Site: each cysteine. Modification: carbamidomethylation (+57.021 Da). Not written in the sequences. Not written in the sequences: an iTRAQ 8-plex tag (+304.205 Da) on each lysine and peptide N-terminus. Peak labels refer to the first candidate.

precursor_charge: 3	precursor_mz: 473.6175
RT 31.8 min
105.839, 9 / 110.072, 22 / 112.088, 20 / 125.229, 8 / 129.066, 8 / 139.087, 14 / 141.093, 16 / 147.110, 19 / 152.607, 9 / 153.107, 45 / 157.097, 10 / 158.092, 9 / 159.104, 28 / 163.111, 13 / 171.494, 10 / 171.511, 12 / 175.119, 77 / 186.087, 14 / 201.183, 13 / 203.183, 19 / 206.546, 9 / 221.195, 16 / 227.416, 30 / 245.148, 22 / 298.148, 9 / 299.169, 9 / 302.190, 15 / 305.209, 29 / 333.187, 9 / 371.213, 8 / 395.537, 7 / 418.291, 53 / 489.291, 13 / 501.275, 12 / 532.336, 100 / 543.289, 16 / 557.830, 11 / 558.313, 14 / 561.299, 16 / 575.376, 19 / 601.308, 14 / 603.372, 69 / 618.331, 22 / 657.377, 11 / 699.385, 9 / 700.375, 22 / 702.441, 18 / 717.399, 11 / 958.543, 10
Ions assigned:
112.088: imm(R-NH3)
158.092: y(1)-NH3
175.119: y(1)
186.087: internal-NA
245.148: y(4)++
305.209: intact tag
371.213: y(3)-NH3
418.291: b(1)
489.291: y(4)
501.275: y(9)++
532.336: b(2)
575.376: a(3)
601.308: y(5)-NH3
603.372: b(3)
618.331: y(5)
699.385: y(6)-H2O
700.375: y(6)-NH3
702.441: b(4)
717.399: y(6)
Peptide: INAVVETGRR
Confidence: confident
Not ruled out: none close
Chemical formula: C53[13C]7H107N20[15N]O18
Theoretical neutral mass: 1417.8308 Da
Intensity explained: 55%
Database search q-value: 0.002
Protein: Spectrin beta chain (SPTBN1, A0A8C2XT25)
Species: Capra hircus
Order not fixed by the main ion series: T7-R9

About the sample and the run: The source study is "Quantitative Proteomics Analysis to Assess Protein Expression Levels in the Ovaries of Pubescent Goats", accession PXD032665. The analysed material came from Capra hircus. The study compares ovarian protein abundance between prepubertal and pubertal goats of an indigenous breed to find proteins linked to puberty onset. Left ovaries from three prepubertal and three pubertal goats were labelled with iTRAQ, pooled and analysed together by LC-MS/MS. The sample: strain: Anhui white goat; material: ovary; itraq mix: prepubertal and pubertal ovaries. enzyme=trypsin. The data come from Q Exactive HF.